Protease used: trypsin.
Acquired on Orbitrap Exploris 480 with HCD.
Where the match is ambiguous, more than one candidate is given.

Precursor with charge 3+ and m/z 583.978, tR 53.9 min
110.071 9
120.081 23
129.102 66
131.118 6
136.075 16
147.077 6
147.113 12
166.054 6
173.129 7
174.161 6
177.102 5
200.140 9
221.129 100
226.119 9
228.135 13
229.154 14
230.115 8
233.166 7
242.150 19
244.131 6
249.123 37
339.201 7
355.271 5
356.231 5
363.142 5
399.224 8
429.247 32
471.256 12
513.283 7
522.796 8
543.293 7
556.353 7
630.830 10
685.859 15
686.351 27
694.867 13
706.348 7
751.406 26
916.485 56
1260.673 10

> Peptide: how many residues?
A total of 15 residues.

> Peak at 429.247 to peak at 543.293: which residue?
Gap of 114.046 observed, consistent with residue mass 114.043 for asparagine (N).

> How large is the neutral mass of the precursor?
M = (m/z − 1.00728) × 3 = 1748.912 Da.

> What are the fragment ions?
147.113 = y(1) +K; 429.247 = y(4) +PGQ; 543.293 = y(5) +N; 916.485 = y(8) +PLY; 1260.673 = y(11) +TDK; 630.830 = y(11)++; 694.867 = y(12)++ +Q; 751.406 = y(13)++ +I; 249.123 = b(2) +TF; 706.348 = b(6); 522.796 = b(9)++ +KPL; 129.102 = y(1)-H2O; 685.859 = y(12)-H2O++; 686.351 = y(12)-NH3++; 221.129 = a(2); 230.115 = internal-QT; 242.150 = internal-IQ; 244.131 = internal-DK; 120.081 = F immonium; 136.075 = Y immonium

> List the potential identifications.
- TFIQTDKPLYNPGQK: 0.99